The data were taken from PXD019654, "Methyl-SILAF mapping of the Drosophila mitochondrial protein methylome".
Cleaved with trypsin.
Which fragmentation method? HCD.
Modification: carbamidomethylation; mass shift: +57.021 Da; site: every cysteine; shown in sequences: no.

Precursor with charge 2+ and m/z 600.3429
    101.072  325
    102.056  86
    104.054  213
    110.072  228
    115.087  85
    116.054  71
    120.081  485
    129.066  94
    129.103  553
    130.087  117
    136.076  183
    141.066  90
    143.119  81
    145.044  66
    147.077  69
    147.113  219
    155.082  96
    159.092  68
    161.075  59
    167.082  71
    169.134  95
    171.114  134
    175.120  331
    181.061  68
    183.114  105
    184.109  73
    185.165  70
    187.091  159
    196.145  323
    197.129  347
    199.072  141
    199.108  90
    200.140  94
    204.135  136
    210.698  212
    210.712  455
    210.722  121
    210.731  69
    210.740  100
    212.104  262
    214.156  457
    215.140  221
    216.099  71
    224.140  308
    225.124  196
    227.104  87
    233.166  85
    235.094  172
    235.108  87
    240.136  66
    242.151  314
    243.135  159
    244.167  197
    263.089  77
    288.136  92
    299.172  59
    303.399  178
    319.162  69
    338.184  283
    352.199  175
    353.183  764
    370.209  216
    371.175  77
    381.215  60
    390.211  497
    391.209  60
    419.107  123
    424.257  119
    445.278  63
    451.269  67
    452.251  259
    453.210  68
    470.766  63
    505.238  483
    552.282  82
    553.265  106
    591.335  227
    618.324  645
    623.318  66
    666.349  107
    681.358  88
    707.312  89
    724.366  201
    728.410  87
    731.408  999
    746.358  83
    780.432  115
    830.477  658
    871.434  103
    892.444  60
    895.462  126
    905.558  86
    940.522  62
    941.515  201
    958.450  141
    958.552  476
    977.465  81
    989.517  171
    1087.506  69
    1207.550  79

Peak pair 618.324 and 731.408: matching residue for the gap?
The interval measures 113.084 and matches leucine or isoleucine (L/I), residue mass 113.084.

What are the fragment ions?
a1 101.072; y1 175.120; a2 214.156; b2-18 224.140; b2-17 225.124; b2 242.151; b3-18 352.199; b3-17 353.183; b3 370.209; y3 390.211; b4-18 451.269; b4-17 452.251; y8-18^2+ 470.766; y4 505.238; parent-18^2+ 591.335; y5 618.324; y6 731.408; y7 830.477; y8-18 940.522; y8-17 941.515

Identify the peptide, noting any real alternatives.
QLQVLIDTNR 0.99

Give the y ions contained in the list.
y1, y3, y4, y5, y6 and y7.

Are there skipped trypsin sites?
Missed cleavages: none.

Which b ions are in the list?
b2 and b3.